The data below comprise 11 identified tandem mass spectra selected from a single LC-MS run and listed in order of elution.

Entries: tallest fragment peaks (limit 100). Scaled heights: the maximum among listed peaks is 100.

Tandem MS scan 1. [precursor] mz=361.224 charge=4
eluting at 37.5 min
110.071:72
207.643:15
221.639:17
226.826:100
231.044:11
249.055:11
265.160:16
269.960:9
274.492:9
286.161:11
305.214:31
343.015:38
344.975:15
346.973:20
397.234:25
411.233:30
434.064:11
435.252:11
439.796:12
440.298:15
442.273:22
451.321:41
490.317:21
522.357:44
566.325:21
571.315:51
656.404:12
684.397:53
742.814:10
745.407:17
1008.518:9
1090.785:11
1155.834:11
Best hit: [+304.2071]-HELHVAK[+304.2071]
Conf.: very high
Close rivals: -
Mods: a TMTpro tag on the N-terminus and a TMTpro tag on K7
Interpreted peaks:
  451.321 y1
  522.357 y2
  442.273 b1
  221.639 b1^2+
  571.315 b2
  286.161 b2^2+
  684.397 b3
  411.233 b4^2+
  274.492 b4^3+
  656.404 a3
  110.071 imm(H)
  305.214 intact tag

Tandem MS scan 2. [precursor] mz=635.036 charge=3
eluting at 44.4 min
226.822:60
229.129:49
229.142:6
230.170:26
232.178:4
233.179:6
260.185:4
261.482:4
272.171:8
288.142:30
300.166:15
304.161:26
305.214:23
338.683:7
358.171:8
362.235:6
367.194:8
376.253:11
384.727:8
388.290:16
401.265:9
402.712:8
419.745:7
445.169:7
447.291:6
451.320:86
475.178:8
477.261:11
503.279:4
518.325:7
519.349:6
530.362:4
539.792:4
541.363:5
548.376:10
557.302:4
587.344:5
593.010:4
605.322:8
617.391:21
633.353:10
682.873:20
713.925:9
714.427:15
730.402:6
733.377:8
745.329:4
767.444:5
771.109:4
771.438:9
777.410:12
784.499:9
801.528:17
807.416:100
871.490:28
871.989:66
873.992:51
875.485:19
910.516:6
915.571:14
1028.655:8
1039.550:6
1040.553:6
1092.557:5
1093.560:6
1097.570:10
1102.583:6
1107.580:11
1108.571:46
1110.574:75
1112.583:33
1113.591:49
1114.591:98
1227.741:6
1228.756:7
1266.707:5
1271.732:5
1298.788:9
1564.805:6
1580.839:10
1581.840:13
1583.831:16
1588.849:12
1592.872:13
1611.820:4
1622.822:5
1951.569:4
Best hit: [+304.2071]-GDGAAGAALNPK[+304.2071]PR
Conf.: high
Close rivals: -
Mods: a TMTpro tag on the N-terminus and a TMTpro tag on K12
Interpreted peaks:
  272.171 y2
  801.528 y4
  401.265 y4^2+
  915.571 y5
  1028.655 y6
  1227.741 y9
  1298.788 y10
  713.925 y12^2+
  771.438 y13^2+
  362.235 b1
  477.261 b2
  605.322 b4
  733.377 b6
  1102.583 b10
  784.499 y4-NH3
  305.214 intact tag
  714.427 y12^2+ isotope

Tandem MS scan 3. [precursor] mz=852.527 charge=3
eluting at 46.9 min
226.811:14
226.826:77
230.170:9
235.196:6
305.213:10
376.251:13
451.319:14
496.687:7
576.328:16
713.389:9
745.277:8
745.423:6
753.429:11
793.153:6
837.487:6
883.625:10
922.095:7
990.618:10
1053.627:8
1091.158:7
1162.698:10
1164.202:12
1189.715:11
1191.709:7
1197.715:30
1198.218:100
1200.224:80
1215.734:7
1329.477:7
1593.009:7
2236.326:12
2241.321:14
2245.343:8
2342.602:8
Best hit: [+304.2071]-AAEHGVK[+304.2071]EEIK[+304.2071]K[+304.2071]
Conf.: high
Close rivals: -
Mods: a TMTpro tag on the N-terminus, a TMTpro tag on K7, a TMTpro tag on K11 and a TMTpro tag on K12
Interpreted peaks:
  451.319 y1
  883.625 y2
  922.095 y8^2+
  990.618 y9^2+
  376.251 b1
  576.328 b3
  713.389 b4
  305.213 intact tag

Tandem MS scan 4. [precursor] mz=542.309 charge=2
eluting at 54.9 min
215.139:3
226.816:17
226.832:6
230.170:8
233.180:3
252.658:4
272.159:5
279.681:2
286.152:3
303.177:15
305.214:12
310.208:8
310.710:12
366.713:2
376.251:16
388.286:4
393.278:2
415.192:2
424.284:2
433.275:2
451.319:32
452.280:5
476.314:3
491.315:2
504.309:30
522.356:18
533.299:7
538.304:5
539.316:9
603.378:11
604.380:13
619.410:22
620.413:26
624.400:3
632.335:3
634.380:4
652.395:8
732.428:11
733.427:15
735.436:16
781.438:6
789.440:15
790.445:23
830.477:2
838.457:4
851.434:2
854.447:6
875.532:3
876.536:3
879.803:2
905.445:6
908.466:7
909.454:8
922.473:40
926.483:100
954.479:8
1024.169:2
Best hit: [+304.2071]-FSIEGAR
Conf.: high
Close rivals: -
Mods: a TMTpro tag on the N-terminus
Interpreted peaks:
  303.177 y3
  632.335 y6
  452.280 b1
  539.316 b2
  652.395 b3
  781.438 b4
  838.457 b5
  286.152 y3-NH3
  415.192 y4-NH3
  634.380 b3-H2O
  424.284 a1
  624.400 a3
  533.299 parent-H2O^2+
  305.214 intact tag

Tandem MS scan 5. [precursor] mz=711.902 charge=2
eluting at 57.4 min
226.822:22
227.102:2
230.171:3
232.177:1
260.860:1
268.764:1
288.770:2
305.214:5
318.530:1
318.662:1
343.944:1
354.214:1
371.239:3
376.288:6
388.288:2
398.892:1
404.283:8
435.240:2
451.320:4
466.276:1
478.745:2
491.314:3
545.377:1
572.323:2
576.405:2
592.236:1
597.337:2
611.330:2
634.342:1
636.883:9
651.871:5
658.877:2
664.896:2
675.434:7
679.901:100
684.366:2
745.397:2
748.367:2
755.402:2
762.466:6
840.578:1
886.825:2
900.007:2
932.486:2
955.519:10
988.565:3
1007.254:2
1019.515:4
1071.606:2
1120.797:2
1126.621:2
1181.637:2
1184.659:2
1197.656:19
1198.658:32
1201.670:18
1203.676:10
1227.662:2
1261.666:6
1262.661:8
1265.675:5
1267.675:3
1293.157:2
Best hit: [+304.2071]-VSLASPEM[+15.9949]IR
Conf.: high
Close rivals: -
Mods: a TMTpro tag on the N-terminus and oxidation on M8
Interpreted peaks:
  435.240 y3
  748.367 y6
  932.486 y8
  1019.515 y9
  404.283 b1
  491.314 b2
  675.434 b4
  762.466 b5
  988.565 b7
  371.239 y3-CH4SO
  597.337 y5-CH4SO
  684.366 y6-CH4SO
  755.402 y7-CH4SO
  955.519 y9-CH4SO
  1071.606 b8-CH4SO
  376.288 a1
  576.405 a3
  679.901 parent-CH4SO^2+
  305.214 intact tag

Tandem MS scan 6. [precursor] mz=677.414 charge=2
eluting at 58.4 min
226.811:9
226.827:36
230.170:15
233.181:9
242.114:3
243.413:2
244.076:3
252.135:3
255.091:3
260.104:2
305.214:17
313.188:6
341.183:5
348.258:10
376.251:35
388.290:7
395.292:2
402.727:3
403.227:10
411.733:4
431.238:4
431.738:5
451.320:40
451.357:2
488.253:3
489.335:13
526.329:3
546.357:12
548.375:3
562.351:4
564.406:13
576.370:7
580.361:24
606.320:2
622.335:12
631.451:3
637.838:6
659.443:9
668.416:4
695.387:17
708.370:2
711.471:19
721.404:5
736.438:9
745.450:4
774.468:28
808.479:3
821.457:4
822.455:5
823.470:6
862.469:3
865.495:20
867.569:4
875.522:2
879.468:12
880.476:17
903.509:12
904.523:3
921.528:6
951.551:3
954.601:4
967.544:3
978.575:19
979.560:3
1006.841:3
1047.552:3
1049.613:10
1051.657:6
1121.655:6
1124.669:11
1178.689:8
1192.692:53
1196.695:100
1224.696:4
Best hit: [+304.2071]-ALGLDEK[+304.2071]
Conf.: very high
Close rivals: -
Mods: a TMTpro tag on the N-terminus and a TMTpro tag on K7
Interpreted peaks:
  451.320 y1
  580.361 y2
  695.387 y3
  808.479 y4
  865.495 y5
  978.575 y6
  376.251 b1
  489.335 b2
  546.357 b3
  659.443 b4
  774.468 b5
  903.509 b6
  562.351 y2-H2O
  348.258 a1
  875.522 a6
  668.416 parent-H2O^2+
  305.214 intact tag

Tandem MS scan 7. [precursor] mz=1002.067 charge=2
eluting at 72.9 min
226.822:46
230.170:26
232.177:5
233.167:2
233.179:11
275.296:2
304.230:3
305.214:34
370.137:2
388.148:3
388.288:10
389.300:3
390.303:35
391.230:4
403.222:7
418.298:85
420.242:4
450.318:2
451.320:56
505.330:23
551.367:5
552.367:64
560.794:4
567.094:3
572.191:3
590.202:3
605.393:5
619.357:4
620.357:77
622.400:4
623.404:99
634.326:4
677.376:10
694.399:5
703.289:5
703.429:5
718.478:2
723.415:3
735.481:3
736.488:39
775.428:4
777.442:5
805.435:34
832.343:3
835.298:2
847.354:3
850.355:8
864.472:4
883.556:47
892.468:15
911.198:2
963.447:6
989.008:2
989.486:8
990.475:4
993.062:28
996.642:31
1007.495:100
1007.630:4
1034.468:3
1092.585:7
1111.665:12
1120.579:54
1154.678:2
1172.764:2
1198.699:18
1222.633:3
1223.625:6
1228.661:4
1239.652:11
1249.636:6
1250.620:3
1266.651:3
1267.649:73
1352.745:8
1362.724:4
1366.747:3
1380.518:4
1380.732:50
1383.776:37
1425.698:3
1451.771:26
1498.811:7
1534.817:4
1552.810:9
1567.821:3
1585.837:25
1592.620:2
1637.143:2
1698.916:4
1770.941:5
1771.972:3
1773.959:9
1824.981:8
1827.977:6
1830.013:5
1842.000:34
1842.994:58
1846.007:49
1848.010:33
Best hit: [+304.2071]-ISDGQSDIFIATK[+304.2071]
Conf.: very high
Close rivals: -
Mods: a TMTpro tag on the N-terminus and a TMTpro tag on K13
Interpreted peaks:
  451.320 y1
  552.367 y2
  623.404 y3
  736.488 y4
  883.556 y5
  996.642 y6
  1111.665 y7
  1198.699 y8
  1383.776 y10
  1498.811 y11
  1585.837 y12
  418.298 b1
  505.330 b2
  620.357 b3
  677.376 b4
  805.435 b5
  892.468 b6
  1007.495 b7
  1120.579 b8
  1267.649 b9
  1380.732 b10
  1451.771 b11
  1552.810 b12
  605.393 y3-H2O
  718.478 y4-H2O
  1366.747 y10-NH3
  1567.821 y12-H2O
  989.486 b7-H2O
  990.475 b7-NH3
  1249.636 b9-H2O
  1250.620 b9-NH3
  1362.724 b10-H2O
  1534.817 b12-H2O
  390.303 a1
  777.442 a5
  864.472 a6
  1092.585 a8
  1239.652 a9
  1352.745 a10
  993.062 parent-H2O^2+
  388.148 int. SDGQ
  305.214 intact tag

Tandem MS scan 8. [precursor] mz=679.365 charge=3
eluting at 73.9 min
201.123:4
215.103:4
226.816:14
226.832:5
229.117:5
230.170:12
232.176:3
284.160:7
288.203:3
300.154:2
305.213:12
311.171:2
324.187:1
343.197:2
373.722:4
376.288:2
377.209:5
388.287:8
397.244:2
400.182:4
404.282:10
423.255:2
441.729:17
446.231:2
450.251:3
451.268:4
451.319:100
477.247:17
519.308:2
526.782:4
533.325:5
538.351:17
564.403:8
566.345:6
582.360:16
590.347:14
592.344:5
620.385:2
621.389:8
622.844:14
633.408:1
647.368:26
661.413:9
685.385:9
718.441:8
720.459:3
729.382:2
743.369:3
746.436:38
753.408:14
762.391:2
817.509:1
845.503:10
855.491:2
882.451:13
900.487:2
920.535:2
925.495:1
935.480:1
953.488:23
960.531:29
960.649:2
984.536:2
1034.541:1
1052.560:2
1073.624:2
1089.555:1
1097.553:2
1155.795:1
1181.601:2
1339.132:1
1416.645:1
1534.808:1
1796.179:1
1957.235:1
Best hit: [+304.2071]-VDAYEAVEAVM[+15.9949]SK[+304.2071]
Conf.: very high
Close rivals: -
Mods: a TMTpro tag on the N-terminus, oxidation on M11 and a TMTpro tag on K13
Interpreted peaks:
  451.319 y1
  538.351 y2
  685.385 y3
  343.197 y3^2+
  855.491 y5
  984.536 y6
  404.282 b1
  519.308 b2
  590.347 b3
  753.408 b4
  882.451 b5
  953.488 b6
  1052.560 b7
  1181.601 b8
  621.389 y3-CH4SO
  720.459 y4-CH4SO
  920.535 y6-CH4SO
  935.480 b6-H2O
  1034.541 b7-H2O
  376.288 a1
  925.495 a6
  300.154 int. EAV
  305.213 intact tag

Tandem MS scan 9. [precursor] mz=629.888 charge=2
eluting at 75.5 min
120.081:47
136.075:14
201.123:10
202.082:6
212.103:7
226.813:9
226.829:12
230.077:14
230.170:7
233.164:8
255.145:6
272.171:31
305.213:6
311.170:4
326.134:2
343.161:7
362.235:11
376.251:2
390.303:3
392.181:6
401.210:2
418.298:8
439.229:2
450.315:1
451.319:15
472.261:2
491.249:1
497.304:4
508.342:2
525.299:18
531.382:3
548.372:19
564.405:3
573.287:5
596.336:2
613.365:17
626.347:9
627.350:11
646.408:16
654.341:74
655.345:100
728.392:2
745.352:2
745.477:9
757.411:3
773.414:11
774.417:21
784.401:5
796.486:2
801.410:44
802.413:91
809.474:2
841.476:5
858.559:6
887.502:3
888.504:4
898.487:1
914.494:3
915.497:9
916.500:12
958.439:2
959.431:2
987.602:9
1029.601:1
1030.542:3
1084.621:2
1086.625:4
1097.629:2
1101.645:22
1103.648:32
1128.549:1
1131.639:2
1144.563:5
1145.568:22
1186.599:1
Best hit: [+304.2071]-IIDVIEPR
Conf.: high
Close rivals: -
Mods: a TMTpro tag on the N-terminus
Interpreted peaks:
  272.171 y2
  401.210 y3
  613.365 y5
  728.392 y6
  841.476 y7
  418.298 b1
  531.382 b2
  646.408 b3
  745.477 b4
  858.559 b5
  987.602 b6
  255.145 y2-NH3
  596.336 y5-NH3
  390.303 a1
  305.213 intact tag

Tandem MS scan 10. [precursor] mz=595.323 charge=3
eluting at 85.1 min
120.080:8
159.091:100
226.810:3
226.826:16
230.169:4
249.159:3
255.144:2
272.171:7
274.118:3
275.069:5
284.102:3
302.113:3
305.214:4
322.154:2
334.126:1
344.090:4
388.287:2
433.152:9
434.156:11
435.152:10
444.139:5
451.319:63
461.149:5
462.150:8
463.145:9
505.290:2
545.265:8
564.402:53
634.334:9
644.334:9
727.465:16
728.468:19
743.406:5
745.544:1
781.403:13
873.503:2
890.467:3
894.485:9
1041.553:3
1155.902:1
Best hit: [+304.2071]-AEEFLFVVGSEPR
Conf.: very high
Close rivals: -
Mods: a TMTpro tag on the N-terminus
Interpreted peaks:
  272.171 y2
  545.265 y5
  644.334 y6
  743.406 y7
  890.467 y8
  505.290 b2
  634.334 b3
  781.403 b4
  894.485 b5
  1041.553 b6
  255.144 y2-NH3
  120.080 imm(F)
  305.214 intact tag

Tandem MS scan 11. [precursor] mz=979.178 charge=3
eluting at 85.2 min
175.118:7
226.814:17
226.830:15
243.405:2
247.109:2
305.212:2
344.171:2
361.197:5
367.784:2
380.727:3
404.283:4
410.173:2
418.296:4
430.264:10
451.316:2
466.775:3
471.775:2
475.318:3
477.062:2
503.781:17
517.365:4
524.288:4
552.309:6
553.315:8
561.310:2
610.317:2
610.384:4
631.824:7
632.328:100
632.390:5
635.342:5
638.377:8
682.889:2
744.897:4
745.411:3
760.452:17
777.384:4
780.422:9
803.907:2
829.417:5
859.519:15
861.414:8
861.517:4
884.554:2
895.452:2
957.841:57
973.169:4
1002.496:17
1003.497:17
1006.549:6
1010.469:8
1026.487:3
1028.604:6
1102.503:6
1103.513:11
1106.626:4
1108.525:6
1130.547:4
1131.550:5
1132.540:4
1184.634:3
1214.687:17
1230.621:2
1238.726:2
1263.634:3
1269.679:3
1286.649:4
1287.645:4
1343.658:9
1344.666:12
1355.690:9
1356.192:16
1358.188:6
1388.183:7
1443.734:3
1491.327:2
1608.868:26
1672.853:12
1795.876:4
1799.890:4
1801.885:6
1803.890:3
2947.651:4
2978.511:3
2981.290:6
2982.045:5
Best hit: [+304.2071]-AESALRDTDPM[+15.9949]VDWSGPLVVLTSR
Conf.: high
Close rivals: -
Mods: a TMTpro tag on the N-terminus and oxidation on M11
Interpreted peaks:
  175.118 y1
  884.554 y8
  1028.604 y10
  1214.687 y11
  1672.853 y15
  1002.496 y18^2+
  466.775 b6^2+
  524.288 b7^2+
  1263.634 b9
  632.328 b9^2+
  803.907 b12^2+
  861.414 b13^2+
  1026.487 b16^2+
  1131.550 b18^2+
  1230.621 b20^2+
  1608.868 y15-CH4SO
  1343.658 b10-NH3
  1443.734 b11-CH4SO
  957.841 parent-CH4SO^3+
  973.169 parent-H2O^3+
  305.212 intact tag
  1344.666 b10-NH3 isotope
Further peaks fit a co-eluting peptide: [+304.2071]-LGYPITDDLDIYTR (2+, m/z 980.02): b2 475.318, y4 552.309, b3 638.377, y6 780.422, y7 895.452, y8 1010.469

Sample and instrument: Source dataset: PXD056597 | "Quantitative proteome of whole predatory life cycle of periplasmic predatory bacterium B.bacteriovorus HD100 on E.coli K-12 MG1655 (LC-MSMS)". This sample is of Bdellovibrio bacteriovorus HD100 origin. The protein sample was treated with trypsin for digestion. Instrument | Orbitrap Fusion Lumos.